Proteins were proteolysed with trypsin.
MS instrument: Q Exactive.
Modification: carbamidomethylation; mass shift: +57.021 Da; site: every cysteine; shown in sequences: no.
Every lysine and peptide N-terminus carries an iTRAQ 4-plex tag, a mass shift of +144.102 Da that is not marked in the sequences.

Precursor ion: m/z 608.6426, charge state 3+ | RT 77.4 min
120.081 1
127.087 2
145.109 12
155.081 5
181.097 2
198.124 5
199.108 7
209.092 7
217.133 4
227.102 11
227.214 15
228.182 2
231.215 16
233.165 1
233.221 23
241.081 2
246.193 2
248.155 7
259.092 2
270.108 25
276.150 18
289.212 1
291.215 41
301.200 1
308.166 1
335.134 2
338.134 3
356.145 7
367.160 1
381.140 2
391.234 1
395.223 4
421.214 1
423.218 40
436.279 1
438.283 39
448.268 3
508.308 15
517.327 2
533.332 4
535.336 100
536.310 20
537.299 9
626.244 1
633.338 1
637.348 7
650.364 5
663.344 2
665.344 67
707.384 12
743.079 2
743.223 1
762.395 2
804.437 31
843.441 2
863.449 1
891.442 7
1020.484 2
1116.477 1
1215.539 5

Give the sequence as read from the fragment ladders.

For precursor m/z 608.6426 and charge 3+: neutral mass 1822.906 Da.

y series, reading in from the C-terminus, initial value water plus a proton (19.018):
y1 291.215: +272.197 = K(+144.10)
y2 438.283: +147.068 = F
y3 535.336: +97.053 = P
y4 650.364: +115.028 = D
y5 707.384: +57.020 = G
y6 804.437: +97.053 = P
Remaining mass between the last y ion and MH+: 1019.48 = a stretch of undetermined residues

b ladder (N-terminus first), start = proton (1.007):
b1 276.150: +275.143 = M with the terminal +144.10
b2 423.218: +147.068 = F
b4 665.344: +242.126 = perhaps E + L/I (order unknown)
b5 762.395: +97.051 = P
b6 891.442: +129.047 = E
b7 1020.484: +129.042 = E

So far the sequence reads MF(242.126 Da)PEEPGDPFK, with masses in place of the unread parts.

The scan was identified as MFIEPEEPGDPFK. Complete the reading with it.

Gap 242.126 -> IE (242.127)
The peptide's calculated mass is 1822.906 Da.

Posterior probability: 99%
Assignments:
* 535.336 = y3
* 665.344 = b4
* 291.215 = y1
* 423.218 = b2
* 438.283 = y2
* 804.437 = y6
* 270.108 = internal PGD
* 276.150 = b1
* 508.308 = a3
* 707.384 = y5
* 145.109 = cleaved tag
* 227.102 = internal EP
* 248.155 = a1
* 356.145 = internal EPE
* 891.442 = b6
* 199.108 = internal EP-CO
* 637.348 = a4
* 209.092 = internal EP-H2O
* 155.081 = internal PG
* 650.364 = y4
* 395.223 = a2
* 338.134 = internal EPE-H2O
* 1020.484 = b7
* 517.327 = y3-H2O
* 762.395 = b5
* 241.081 = internal EE-H2O
* 259.092 = internal EE
* 127.087 = internal PG-CO
* 120.081 = imm(F)
* 367.160 = internal PGDP
* 633.338 = y4-NH3
* 863.449 = a6